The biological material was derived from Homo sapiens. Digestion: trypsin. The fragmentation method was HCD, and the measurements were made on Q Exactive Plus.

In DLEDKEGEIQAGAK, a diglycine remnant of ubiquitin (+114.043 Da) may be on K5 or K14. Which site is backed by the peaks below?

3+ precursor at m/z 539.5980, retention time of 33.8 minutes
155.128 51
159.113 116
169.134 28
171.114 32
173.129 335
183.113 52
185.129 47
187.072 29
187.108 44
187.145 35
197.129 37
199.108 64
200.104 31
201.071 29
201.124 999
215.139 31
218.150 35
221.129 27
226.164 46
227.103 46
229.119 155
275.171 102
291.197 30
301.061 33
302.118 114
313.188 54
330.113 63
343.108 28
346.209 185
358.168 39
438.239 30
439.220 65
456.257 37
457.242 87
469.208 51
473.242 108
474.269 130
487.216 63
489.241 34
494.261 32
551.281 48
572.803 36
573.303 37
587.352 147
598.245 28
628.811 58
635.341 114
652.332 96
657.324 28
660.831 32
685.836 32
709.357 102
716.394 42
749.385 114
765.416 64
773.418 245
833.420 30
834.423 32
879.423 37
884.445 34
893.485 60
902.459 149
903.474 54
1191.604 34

The modification is placed on K5, which gives DLEDK[+114.0429]EGEIQAGAK. The site that agrees with y4 at 346.209, y8 at 773.418 and y9 at 902.459 is K5 and not K14.

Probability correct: 99%
Peak identities: 218.150 y2, 275.171 y3, 346.209 y4, 474.269 y5, 587.352 y6, 716.394 y7, 773.418 y8, 902.459 y9, 572.803 y10(2+), 229.119 b2, 457.242 y5-NH3, 884.445 y9-H2O, 685.836 y12-H2O(2+), 201.124 a2, 187.072 EG internal, 200.104 QA internal, 313.188 IQA internal, 469.208 EDK[+114.0429]-H2O internal, 487.216 EDK[+114.0429] internal, 573.303 y10(2+)+i